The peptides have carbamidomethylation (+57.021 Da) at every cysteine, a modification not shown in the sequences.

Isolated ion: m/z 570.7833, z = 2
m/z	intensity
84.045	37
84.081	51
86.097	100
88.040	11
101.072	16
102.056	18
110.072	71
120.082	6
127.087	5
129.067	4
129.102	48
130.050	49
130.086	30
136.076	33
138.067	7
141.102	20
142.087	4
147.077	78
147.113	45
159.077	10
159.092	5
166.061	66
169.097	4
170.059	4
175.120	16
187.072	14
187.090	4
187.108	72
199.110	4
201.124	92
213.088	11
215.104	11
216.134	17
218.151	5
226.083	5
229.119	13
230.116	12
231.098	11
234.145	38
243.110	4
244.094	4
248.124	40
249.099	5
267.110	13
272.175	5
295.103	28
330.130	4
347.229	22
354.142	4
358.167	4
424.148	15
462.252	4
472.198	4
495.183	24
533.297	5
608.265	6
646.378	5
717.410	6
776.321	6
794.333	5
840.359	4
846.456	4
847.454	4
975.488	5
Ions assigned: 147.113 y1, 234.145 y2, 347.229 y3, 462.252 y4, 533.297 y5, 646.378 y6, 717.410 y7, 846.456 y8, 975.488 y9, 166.061 b1, 295.103 b2, 424.148 b3, 495.183 b4, 608.265 b5, 794.333 b7, 129.102 y1-H2O, 130.086 y1-NH3, 216.134 y2-H2O, 776.321 b7-H2O, 138.067 a1, 267.110 a2, 159.077 int. AD-CO, 187.072 int. AD, 201.124 int. LS, 229.119 int. DL, 330.130 int. EEA, 84.045 E-H2O immonium, 84.081 K-NH3 immonium, 86.097 L/I immonium, 88.040 D immonium, 102.056 E immonium, 110.072 H immonium, 847.454 y8 isotope
Best candidate: [+27.9949]-HEEALADLSK (0.90)
Elemental formula: C48H77N13O19
Bond coverage: 9 of 9
Species: Sordaria macrospora
Measured neutral mass: 1139.552 Da

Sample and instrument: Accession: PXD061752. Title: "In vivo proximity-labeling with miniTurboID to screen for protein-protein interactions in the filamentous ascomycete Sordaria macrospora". The specimen is from Sordaria macrospora. Mycelium grown 3 days in BMM, biotin pulse; lysis, Strep-Tactin affinity capture of biotinylated proteins, SDS-PAGE, in-gel trypsin digestion, C18 StageTips; nanoLC C18 on Q Exactive HF, data-dependent top10 HCD; MaxQuant LFQ. Conditions of this sample: material: mycelium, biotin affinity-enriched proteins; medium: Biomalt maize medium. The proteins had been digested by trypsin. The experiment used Q Exactive HF as its mass spectrometer. The peak lists were processed by MaxQuant, which moves fragments of known charge to their 1+ m/z.